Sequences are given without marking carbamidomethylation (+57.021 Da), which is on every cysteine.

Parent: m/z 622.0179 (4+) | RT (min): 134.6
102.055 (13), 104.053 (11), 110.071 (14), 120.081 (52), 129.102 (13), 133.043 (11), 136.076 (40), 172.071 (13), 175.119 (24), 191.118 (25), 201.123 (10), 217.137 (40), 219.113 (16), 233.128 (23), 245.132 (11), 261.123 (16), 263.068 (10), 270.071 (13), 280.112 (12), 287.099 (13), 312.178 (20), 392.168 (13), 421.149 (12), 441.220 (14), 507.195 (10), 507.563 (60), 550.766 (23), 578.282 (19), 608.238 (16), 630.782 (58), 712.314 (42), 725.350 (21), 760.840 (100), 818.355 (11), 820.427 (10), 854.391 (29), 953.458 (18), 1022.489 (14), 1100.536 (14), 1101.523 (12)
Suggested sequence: MIM(+15.99)DTAGNDPYCFVEFHEHR, 0.50 / M(+15.99)IMDTAGNDPYCFVEFHEHR, 0.45
From protein: Cytotoxic granule associated RNA binding protein TIA1 (TIA1, P31483) | Location: 38-57
Fragment annotation under the best match:
102.055 → imm E
104.053 → imm M
110.071 → imm H
120.081 → imm F
133.043 → imm C(cam)
136.076 → imm Y
172.071 → internal GN
175.119 → y1+
217.137 → a2+
233.128 → internal PY-CO
245.132 → b2+
261.123 → internal PY
263.068 → internal M(+15.99)D
287.099 → internal GND
312.178 → y2+
392.168 → b3+
441.220 → y3+
507.195 → b4+
507.563 → y11+++
550.766 → y8++
578.282 → y4+
608.238 → b5+
630.782 → y9++
712.314 → y10++
725.350 → y5+
760.840 → y11++
818.355 → y12++
854.391 → y6+
953.458 → y7+
1100.536 → y8+

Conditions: The sample was sourced from Homo sapiens. Experimental condition: material: prostate tissue (FFPE); method: Super-SILAC spike-in, Q Exactive; extract: whole cell protein extract, FASP, SAX fractionated. Digestion: trypsin. Spectra were acquired by HCD fragmentation.